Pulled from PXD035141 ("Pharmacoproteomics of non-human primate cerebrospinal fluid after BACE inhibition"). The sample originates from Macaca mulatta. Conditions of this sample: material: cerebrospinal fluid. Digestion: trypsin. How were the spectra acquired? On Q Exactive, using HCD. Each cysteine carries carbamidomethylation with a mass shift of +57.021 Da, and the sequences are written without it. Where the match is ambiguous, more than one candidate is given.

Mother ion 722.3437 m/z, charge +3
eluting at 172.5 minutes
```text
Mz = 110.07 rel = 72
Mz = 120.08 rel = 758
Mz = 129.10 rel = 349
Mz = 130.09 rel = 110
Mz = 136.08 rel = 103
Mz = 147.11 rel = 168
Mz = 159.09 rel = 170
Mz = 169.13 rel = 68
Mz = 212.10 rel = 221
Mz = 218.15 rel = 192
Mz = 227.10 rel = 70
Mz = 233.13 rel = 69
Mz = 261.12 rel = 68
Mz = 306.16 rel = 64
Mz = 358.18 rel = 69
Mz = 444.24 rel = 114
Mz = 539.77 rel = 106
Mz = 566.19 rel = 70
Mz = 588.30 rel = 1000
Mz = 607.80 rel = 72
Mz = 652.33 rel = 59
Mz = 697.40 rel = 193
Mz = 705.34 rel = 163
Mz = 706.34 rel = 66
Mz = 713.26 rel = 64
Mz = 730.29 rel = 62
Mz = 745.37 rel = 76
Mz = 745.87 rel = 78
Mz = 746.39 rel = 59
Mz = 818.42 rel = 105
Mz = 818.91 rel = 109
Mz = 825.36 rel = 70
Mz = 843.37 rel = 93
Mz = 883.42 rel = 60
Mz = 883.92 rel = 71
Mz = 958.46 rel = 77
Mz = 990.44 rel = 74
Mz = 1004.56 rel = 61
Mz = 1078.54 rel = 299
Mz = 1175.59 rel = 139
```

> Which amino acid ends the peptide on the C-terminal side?
Lysine (K)

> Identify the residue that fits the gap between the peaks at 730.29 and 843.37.
The residue mass of leucine or isoleucine (L/I) is 113.08, which matches the gap of 113.08.

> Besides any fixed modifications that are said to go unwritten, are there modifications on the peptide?
Yes. Modification(s): oxidation on M2.

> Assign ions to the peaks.
147.11 → y1
218.15 → y2
444.24 → y4
705.34 → y7
818.42 → y8
1078.54 → y10
539.77 → y10 2+
1175.59 → y11
588.30 → y11 2+
730.29 → b6
843.37 → b7
990.44 → b8
129.10 → y1-H2O
130.09 → y1-NH3
212.10 → b2-CH4SO
566.19 → b5-NH3
713.26 → b6-NH3
825.36 → b7-H2O
227.10 → PE internal
233.13 → PY-CO internal
261.12 → PY internal
358.18 → PPY internal
120.08 → Imm-F
136.08 → Imm-Y

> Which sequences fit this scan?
{"QM[Oxidation]SYGFLFPPYLSSSPEAK": "99%"}

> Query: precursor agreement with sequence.
The error is -4.3 ppm relative to the theoretical m/z of 722.3468.